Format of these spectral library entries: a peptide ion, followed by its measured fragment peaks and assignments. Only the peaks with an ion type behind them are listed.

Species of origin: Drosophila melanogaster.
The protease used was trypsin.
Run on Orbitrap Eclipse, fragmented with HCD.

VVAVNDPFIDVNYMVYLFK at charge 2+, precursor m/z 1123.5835
```
[1878.907, 17] y(15) 13C,
[1877.915, 11] y(15),
[1764.879, 16] y(14) 13C,
[1763.879, 9] y(14),
[1648.840, 56] y(13),
[1404.720, 15] y(11),
[1291.634, 45] y(10),
[1176.607, 26] y(9),
[1077.539, 22] y(8),
[963.498, 16] y(7),
[824.923, 11] y(13)^2,
[800.433, 19] y(6),
[686.349, 13] int PFIDVN,
[669.395, 15] y(5),
[598.316, 12] b(6),
[572.307, 11] int PFIDV,
[570.328, 32] y(4),
[508.222, 7] int VNYM,
[473.239, 34] int DPFI,
[407.265, 21] y(3),
[400.182, 33] int AVND,
[384.223, 6] int VAVN,
[369.249, 10] b(4),
[360.155, 10] int DPF,
[358.213, 11] int PFI,
[341.254, 23] a(4),
[329.146, 24] int VND,
[294.181, 20] y(2),
[285.156, 10] int AVN,
[270.181, 100] b(3),
[245.128, 20] int PF,
[230.076, 13] int ND,
[217.134, 11] int PF-28,
[214.118, 9] int VN,
[199.144, 77] b(2),
[171.149, 30] a(2),
[171.113, 19] int VA
```
Certainty: 0.99

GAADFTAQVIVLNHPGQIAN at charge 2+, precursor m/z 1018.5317
```
[1574.863, 23] y(15),
[1557.841, 15] y(15)-17,
[1473.815, 34] y(14),
[1456.784, 19] y(14)-17,
[1402.775, 26] y(13),
[1385.752, 28] y(13)-17,
[1274.718, 42] y(12),
[1257.684, 12] y(12)-17,
[1175.651, 95] y(11),
[1158.624, 21] y(11)-17,
[1062.566, 62] y(10),
[1045.539, 16] y(10)-17,
[974.486, 8] b(10),
[963.498, 52] y(9),
[946.471, 10] y(9)-17,
[861.411, 12] b(9),
[850.415, 36] y(8),
[843.394, 8] b(9)-18,
[833.386, 7] y(8)-17,
[762.339, 10] b(8),
[744.331, 8] b(8)-18,
[736.373, 24] y(7),
[719.352, 10] y(7)-17,
[634.281, 15] b(7),
[616.273, 21] b(7)-18,
[599.314, 100] y(6),
[582.287, 17] y(6)-17,
[563.246, 15] b(6),
[545.236, 14] b(6)-18,
[467.261, 20] int PGQIA,
[462.198, 14] b(5),
[448.219, 11] int FTAQ,
[434.202, 11] a(5),
[396.223, 16] int PGQI,
[315.130, 24] b(4),
[301.151, 12] int TAQ,
[299.172, 11] y(3)-18,
[283.140, 25] int PGQ,
[263.101, 9] int DF,
[258.109, 8] int AAD,
[249.123, 11] int FT,
[200.103, 21] b(3)
```
Certainty: 0.99

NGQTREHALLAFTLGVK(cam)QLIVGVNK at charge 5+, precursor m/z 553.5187
```
[1011.545, 17] b(18)^2,
[1008.503, 9] b(9) 13C,
[1007.501, 7] b(9),
[948.022, 10] b(17)^2 13C,
[947.514, 7] b(17)^2,
[894.410, 8] b(8),
[870.535, 16] y(8),
[823.381, 11] b(7),
[742.480, 10] y(7),
[720.371, 18] b(13)^2,
[711.366, 39] b(13)-18^2,
[674.701, 16] b(18)^3,
[669.849, 34] b(12)^2,
[662.919, 15] y(12)^2,
[629.395, 11] y(6),
[606.376, 54] y(11)^2,
[596.314, 100] b(11)^2,
[560.796, 97] b(10)^2,
[528.332, 15] y(9)^2,
[516.313, 89] y(5),
[504.254, 97] b(9)^2,
[447.711, 70] b(8)^2,
[417.245, 72] y(4),
[412.193, 20] b(7)^2,
[371.229, 7] int TLGV,
[261.156, 50] y(2),
[244.128, 12] y(2)-17,
[243.144, 7] y(2)-18
```
Certainty: 0.90